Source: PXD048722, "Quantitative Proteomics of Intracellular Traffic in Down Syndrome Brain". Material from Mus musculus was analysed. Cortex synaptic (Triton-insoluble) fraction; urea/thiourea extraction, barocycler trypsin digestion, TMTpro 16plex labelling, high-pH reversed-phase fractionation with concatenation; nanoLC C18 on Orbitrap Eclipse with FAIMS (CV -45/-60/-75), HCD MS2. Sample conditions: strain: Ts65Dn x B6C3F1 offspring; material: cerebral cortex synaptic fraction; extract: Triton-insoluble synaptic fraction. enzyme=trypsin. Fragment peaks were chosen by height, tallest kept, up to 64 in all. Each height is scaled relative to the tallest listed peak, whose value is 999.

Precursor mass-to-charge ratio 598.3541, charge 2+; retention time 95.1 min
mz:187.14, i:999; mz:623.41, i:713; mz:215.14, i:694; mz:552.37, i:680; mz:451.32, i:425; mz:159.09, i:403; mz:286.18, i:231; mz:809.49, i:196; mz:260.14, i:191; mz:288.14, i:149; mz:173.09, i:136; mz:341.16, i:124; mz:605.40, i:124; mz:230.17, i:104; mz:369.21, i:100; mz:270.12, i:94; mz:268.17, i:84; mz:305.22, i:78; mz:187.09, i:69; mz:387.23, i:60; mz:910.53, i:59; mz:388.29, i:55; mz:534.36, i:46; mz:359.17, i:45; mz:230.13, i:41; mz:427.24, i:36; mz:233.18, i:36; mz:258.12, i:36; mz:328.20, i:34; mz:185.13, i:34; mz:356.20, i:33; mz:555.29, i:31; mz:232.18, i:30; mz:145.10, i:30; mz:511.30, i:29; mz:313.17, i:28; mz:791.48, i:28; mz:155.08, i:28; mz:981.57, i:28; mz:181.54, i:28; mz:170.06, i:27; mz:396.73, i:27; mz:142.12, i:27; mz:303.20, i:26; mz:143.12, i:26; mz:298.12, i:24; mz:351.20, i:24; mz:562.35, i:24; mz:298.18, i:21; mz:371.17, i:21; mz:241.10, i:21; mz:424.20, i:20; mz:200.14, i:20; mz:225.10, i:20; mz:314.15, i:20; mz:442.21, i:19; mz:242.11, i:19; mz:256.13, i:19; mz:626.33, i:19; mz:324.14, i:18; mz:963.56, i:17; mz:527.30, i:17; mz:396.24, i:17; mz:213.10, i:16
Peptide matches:
1. TLATWATK(tmtpro) - 0.99
PTMs: a TMTpro tag on K8
Calculated monoisotopic mass: 1194.6933 Da
Bonds covered: 6 of 7
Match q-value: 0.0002
Organism: Mus musculus
Neutral mass: 1194.694 Da
Residues whose order the peaks leave open: T1-L2
Assignments: y1 451.32, y2 552.37, y3 623.41, y4 809.49, y5 910.53, y6 981.57, b2 215.14, b3 286.18, b4 387.23, y2-H2O 534.36, y3-H2O 605.40, y4-H2O 791.48, y4-H2O++ 396.24, y4-NH3++ 396.73, y6-H2O 963.56, b3-H2O 268.17, b4-H2O 369.21, b5-H2O 555.29, b6-H2O 626.33, a2 187.14, internal-AT-CO 145.10, internal-AT-H2O 155.08, internal-AT 173.09, internal-LA 185.13, internal-WA-CO 230.13, internal-WA 258.12, internal-TW-CO 260.14, internal-TW-H2O 270.12, internal-TW 288.14, internal-ATW-H2O 341.16, internal-ATW 359.17, immonium W 159.09, intact tag 305.22